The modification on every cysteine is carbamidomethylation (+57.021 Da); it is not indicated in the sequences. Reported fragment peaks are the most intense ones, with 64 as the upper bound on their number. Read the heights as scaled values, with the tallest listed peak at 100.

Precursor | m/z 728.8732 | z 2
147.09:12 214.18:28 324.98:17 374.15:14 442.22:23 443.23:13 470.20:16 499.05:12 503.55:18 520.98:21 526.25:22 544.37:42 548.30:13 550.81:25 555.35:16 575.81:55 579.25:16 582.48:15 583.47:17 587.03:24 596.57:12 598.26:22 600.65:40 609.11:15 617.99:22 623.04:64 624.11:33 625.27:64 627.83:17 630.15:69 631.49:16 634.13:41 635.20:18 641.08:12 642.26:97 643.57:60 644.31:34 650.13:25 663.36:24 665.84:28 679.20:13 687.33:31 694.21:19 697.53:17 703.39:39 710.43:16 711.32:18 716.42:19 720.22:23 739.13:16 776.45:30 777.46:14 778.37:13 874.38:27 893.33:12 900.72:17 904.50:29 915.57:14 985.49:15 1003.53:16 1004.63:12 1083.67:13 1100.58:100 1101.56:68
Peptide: INEPVQSNEGLTR
Conf.: highly likely
Chemical formula: C60H101N19O23
Calculated monoisotopic mass: 1455.7318 Da
Explained intensity: 19%
Order not fixed by the main ion series: I1-E3, S7-R13
Interpreted peaks:
776.45  y7
904.50  y8 +Q
1003.53  y9 +V
1100.58  y10 +P
550.81  y10^2+
1083.67  y10-17
720.22  parent-18^2+
777.46  y7 isotope
1004.63  y9 isotope
1101.56  y10 isotope

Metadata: Sampled organism(s): Arabidopsis thaliana. Recorded for this sample: treatment: CLE45 peptide; material: roots; dose: 20 nM; time: 3 h treatment; extract: anti-GFP immunoprecipitate, gel lane 15-250 kDa. The digesting enzyme was trypsin. Data acquired on Orbitrap Fusion. Fragments were measured at unit resolution, so match them within 0.5 m/z.